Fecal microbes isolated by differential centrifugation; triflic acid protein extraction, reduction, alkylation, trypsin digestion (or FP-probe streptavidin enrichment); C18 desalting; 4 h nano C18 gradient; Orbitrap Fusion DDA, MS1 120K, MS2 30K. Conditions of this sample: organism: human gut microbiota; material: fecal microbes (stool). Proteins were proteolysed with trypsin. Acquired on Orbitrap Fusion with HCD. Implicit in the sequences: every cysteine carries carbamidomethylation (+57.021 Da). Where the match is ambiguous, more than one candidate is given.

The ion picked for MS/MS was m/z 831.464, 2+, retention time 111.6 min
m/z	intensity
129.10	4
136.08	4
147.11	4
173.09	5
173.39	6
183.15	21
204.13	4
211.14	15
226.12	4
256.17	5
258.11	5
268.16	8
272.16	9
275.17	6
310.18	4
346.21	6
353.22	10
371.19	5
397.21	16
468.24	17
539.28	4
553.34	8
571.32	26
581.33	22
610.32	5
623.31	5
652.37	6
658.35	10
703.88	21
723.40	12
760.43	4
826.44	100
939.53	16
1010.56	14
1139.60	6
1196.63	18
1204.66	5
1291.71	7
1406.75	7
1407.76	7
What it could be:
1. AALPIGEALPASPGAAAGK, 99%
Chemical formula: C74H124N20O23; Calculated mass: 1660.9148 Da; Share of listed intensity explained: 88%; Cleavages seen: 14 of 18; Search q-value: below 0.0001; Order not shown by the fragments: P10-A11, P13-A15
Ions assigned:
129.10	4	y1-H2O
136.08	4	unassigned
147.11	4	y1
173.09	5	unassigned
173.39	6	unassigned
183.15	21	internal-LP-CO
204.13	4	y2
211.14	15	internal-LP
226.12	4	internal-PGA
256.17	5	b3
258.11	5	internal-GEA
268.16	8	internal-PIG
272.16	9	unassigned
275.17	6	y3
310.18	4	unassigned
346.21	6	y4
353.22	10	b4
371.19	5	internal-IGEA
397.21	16	internal-PIGE
468.24	17	internal-PIGEA
539.28	4	unassigned
553.34	8	unassigned
571.32	26	y7
581.33	22	internal-PIGEAL
610.32	5	unassigned
623.31	5	unassigned
652.37	6	b7
658.35	10	y8
703.88	21	y16²⁺
723.40	12	b8
760.43	4	y17²⁺
826.44	100	y10
939.53	16	y11
1010.56	14	y12
1139.60	6	y13
1196.63	18	y14
1204.66	5	unassigned
1291.71	7	y15-H2O
1406.75	7	y16
1407.76	7	y16+i